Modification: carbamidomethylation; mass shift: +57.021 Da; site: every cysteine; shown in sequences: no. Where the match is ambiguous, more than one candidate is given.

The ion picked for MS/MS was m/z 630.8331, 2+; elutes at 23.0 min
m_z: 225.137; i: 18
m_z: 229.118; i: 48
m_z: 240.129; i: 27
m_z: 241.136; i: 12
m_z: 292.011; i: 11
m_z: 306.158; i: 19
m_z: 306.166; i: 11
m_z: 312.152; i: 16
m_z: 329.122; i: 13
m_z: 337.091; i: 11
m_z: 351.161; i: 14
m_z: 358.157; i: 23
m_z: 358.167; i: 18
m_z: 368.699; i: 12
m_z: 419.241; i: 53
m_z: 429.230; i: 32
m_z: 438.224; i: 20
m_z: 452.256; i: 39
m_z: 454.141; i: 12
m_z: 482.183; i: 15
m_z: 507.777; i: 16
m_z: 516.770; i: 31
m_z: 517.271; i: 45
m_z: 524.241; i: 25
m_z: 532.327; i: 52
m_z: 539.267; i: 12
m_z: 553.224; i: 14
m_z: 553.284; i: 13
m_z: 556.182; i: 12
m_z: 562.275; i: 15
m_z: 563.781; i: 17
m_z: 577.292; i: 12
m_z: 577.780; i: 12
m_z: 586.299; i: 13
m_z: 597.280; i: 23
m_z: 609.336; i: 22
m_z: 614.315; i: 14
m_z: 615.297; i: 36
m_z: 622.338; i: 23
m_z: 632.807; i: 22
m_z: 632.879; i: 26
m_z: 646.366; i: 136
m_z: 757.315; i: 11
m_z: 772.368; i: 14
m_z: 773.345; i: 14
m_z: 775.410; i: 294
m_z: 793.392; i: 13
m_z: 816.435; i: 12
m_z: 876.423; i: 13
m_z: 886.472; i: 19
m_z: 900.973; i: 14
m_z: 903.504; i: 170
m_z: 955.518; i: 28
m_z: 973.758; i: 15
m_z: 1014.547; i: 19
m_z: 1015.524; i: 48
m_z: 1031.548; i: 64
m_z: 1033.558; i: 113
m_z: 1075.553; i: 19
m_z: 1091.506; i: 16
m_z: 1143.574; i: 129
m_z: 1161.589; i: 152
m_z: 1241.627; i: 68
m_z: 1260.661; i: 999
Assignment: VEEKENLIMR
Match confidence: secure, 99%
Modifications: none
Molecular formula: C53H93N15O18S
Theoretical neutral mass: 1259.6544 Da
Mass error: -2.2 ppm
Cleavages seen: 8 of 9
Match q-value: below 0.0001
Organism: Caulobacter vibrioides
Measured neutral mass: 1259.652 Da
Peak labels: 306.158 is y2, 419.241 is y3, 532.327 is y4, 646.366 is y5, 775.410 is y6, 903.504 is y7, 452.256 is y7²⁺, 1161.589 is y9, 229.118 is b2, 358.157 is b3, 615.297 is b5, 886.472 is y7-NH3, 1015.524 is y8-NH3, 507.777 is y8-H2O²⁺, 1143.574 is y9-H2O, 597.280 is b5-H2O, 1260.661 is precursor

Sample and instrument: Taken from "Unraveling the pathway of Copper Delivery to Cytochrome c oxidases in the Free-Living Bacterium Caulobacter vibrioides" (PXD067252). The sample material stems from Caulobacter vibrioides NA1000. Conditions of this sample: strain: NA1000; material: whole cells. The proteins underwent trypsin digestion. The measurements were made on timsTOF Pro.